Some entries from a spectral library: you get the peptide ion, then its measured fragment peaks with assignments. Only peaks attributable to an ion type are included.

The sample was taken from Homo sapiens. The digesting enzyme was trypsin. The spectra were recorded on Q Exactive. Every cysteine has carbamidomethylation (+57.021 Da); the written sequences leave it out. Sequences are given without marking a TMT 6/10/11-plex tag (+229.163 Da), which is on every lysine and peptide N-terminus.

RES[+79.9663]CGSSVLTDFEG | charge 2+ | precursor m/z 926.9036
120.080 / 100 = imm(F)
187.071 / 42 = y2-H2O
205.081 / 7 = y2
230.169 / 22 = tag ion
312.154 / 11 = internal LTD-H2O
330.165 / 7 = internal LTD
364.149 / 6 = internal TDF
386.270 / 23 = b1
487.316 / 6 = a2
488.228 / 53 = b7-H3PO4(2+)
498.287 / 5 = b2-NH3
515.311 / 13 = b2
528.212 / 34 = b7-H2O(2+)
537.217 / 6 = b7(2+)
537.762 / 38 = b8-H3PO4(2+)
577.745 / 36 = b8-H2O(2+)
584.334 / 36 = b3-H3PO4
586.753 / 5 = b8(2+)
594.303 / 23 = b9-H3PO4(2+)
644.827 / 15 = b10-H3PO4(2+)
684.811 / 8 = b10-H2O(2+)
702.341 / 81 = b11-H3PO4(2+)
742.325 / 7 = b11-H2O(2+)
751.331 / 8 = b11(2+)
877.912 / 5 = parent-H3PO4(2+)
975.448 / 20 = b7-H3PO4
1074.514 / 19 = b8-H3PO4
1187.602 / 7 = b9-H3PO4
1403.675 / 18 = b11-H3PO4
Probability correct: 99%

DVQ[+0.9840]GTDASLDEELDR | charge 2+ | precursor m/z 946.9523
112.086 / 6 = imm(R-NH3)
158.091 / 14 = y1-NH3
159.076 / 5 = internal GT
175.118 / 97 = y1
183.112 / 4 = internal SL-H2O
187.071 / 5 = internal Q[+0.9840]G
199.070 / 5 = internal TD-H2O
201.122 / 7 = internal SL
217.081 / 9 = internal TD
229.117 / 12 = internal VQ[+0.9840]
230.169 / 48 = tag ion
231.097 / 7 = internal EE-CO
245.076 / 14 = internal DE
259.092 / 8 = internal EE
273.118 / 11 = y2-NH3
316.150 / 5 = internal SLD
345.196 / 100 = b1
386.201 / 10 = y3-NH3
403.229 / 16 = y3
416.269 / 23 = a2
444.264 / 29 = b2
532.271 / 18 = y4
573.308 / 15 = b3
630.329 / 12 = b4
661.313 / 43 = y5
759.315 / 6 = y6-NH3
776.336 / 5 = y6
846.404 / 26 = b6
917.440 / 11 = b7
986.455 / 7 = b8-H2O
1004.474 / 9 = b8
1047.489 / 38 = y9
1232.591 / 9 = b10
1320.587 / 13 = y12
1431.621 / 5 = y13-H2O
1548.699 / 8 = y14
Probability correct: 99%